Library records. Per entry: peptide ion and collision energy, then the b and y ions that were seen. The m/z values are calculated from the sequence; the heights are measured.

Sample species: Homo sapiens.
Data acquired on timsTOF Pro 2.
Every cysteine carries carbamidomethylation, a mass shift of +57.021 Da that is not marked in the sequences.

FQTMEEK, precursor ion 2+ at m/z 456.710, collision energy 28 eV
[
m/z:276.13 | h:12 | annotation:b2
m/z:276.16 | h:10 | annotation:y2
m/z:377.18 | h:10 | annotation:b3
m/z:405.20 | h:16 | annotation:y3
m/z:508.22 | h:3 | annotation:b4
m/z:536.24 | h:17 | annotation:y4
m/z:637.27 | h:1 | annotation:b5
m/z:637.29 | h:100 | annotation:y5
m/z:765.34 | h:20 | annotation:y6
m/z:766.31 | h:2 | annotation:b6
]

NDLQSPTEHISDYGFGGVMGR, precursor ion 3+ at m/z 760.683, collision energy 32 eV
[
m/z:230.08 | h:22 | annotation:b2
m/z:343.16 | h:29 | annotation:b3
m/z:363.18 | h:12 | annotation:y3
m/z:462.25 | h:16 | annotation:y4
m/z:471.22 | h:10 | annotation:b4
m/z:472.23 | h:18 | annotation:y9^2
m/z:511.73 | h:21 | annotation:b9^2
m/z:519.27 | h:18 | annotation:y5
m/z:558.25 | h:20 | annotation:b5
m/z:568.27 | h:27 | annotation:b10^2
m/z:576.29 | h:49 | annotation:y6
m/z:611.79 | h:26 | annotation:b11^2
m/z:669.30 | h:22 | annotation:b12^2
m/z:698.33 | h:24 | annotation:y13^2
m/z:723.36 | h:27 | annotation:y7
m/z:750.83 | h:16 | annotation:b13^2
m/z:756.35 | h:15 | annotation:b7
m/z:779.34 | h:43 | annotation:b14^2
m/z:780.38 | h:35 | annotation:y8
m/z:852.88 | h:17 | annotation:b15^2
m/z:861.90 | h:35 | annotation:y16^2
m/z:881.39 | h:19 | annotation:b16^2
m/z:885.39 | h:3 | annotation:b8
m/z:905.41 | h:100 | annotation:y17^2
m/z:909.90 | h:6 | annotation:b17^2
m/z:943.45 | h:17 | annotation:y9
m/z:969.44 | h:43 | annotation:y18^2
m/z:1022.45 | h:11 | annotation:b9
m/z:1024.95 | h:7 | annotation:b19^2
m/z:1025.99 | h:21 | annotation:y19^2
m/z:1053.47 | h:12 | annotation:b20^2
m/z:1058.47 | h:13 | annotation:y10
m/z:1083.50 | h:11 | annotation:y20^2
m/z:1145.50 | h:18 | annotation:y11
m/z:1258.59 | h:7 | annotation:y12
m/z:1337.60 | h:12 | annotation:b12
m/z:1557.68 | h:7 | annotation:b14
]

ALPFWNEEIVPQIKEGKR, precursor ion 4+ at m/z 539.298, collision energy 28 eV
[
m/z:360.24 | h:15 | annotation:y3
m/z:429.76 | h:11 | annotation:y7^2
m/z:478.29 | h:100 | annotation:y8^2
m/z:489.28 | h:14 | annotation:y4
m/z:527.82 | h:27 | annotation:y9^2
m/z:584.36 | h:34 | annotation:y10^2
m/z:615.33 | h:15 | annotation:b5
m/z:617.37 | h:21 | annotation:y5
m/z:648.89 | h:18 | annotation:y11^2
m/z:713.41 | h:17 | annotation:y12^2
m/z:729.37 | h:19 | annotation:b6
m/z:730.46 | h:19 | annotation:y6
m/z:770.43 | h:22 | annotation:y13^2
m/z:858.41 | h:6 | annotation:b7
m/z:858.52 | h:14 | annotation:y7
m/z:863.47 | h:29 | annotation:y14^2
m/z:937.00 | h:18 | annotation:y15^2
m/z:955.57 | h:20 | annotation:y8
m/z:987.46 | h:19 | annotation:b8
m/z:990.53 | h:14 | annotation:b17^2
m/z:1054.64 | h:3 | annotation:y9
]